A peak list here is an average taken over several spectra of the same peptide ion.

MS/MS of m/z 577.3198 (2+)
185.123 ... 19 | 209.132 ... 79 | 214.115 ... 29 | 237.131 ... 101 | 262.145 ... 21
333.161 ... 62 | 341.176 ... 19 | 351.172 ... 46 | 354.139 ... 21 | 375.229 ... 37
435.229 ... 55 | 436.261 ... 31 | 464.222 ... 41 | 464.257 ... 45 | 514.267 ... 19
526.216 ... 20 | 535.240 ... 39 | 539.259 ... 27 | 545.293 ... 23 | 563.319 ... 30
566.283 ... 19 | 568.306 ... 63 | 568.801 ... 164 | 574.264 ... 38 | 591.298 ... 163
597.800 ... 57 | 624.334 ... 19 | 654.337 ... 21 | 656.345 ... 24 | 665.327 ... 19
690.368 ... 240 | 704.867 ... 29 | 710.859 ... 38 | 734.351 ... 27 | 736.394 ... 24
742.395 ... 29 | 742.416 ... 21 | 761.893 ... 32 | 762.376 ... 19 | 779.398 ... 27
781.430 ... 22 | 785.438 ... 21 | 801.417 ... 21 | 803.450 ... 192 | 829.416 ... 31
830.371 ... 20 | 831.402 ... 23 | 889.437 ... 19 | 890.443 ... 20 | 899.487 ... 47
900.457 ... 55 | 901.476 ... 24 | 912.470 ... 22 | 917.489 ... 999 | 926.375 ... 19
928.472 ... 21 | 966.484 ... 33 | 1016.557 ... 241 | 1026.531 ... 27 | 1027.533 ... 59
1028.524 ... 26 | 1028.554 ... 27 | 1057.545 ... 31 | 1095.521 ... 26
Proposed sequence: HVNLVSELSR
Probability: 0.99
Matched intensity: 68%
Bond coverage: 7 of 9
Residues the ladder does not order: S6-E7, S9-R10
Fragment matches: y2 262.145 | y3 375.229 | y5 591.298 | y6 690.368 | y7 803.450 | y8 917.489 | y9 1016.557 | b2 237.131 | b3 351.172 | b4 464.257 | b5 563.319 | b7 779.398 | y7-H2O 785.438 | y8-H2O 899.487 | y8-NH3 900.457 | b3-H2O 333.161 | a4 436.261 | prec-H2O^2+ 568.306 | prec-NH3^2+ 568.801 | int VN 214.115 | y8-NH3 isotope 901.476

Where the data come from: Biological source: Zea mays. Fragmentation was carried out by CID.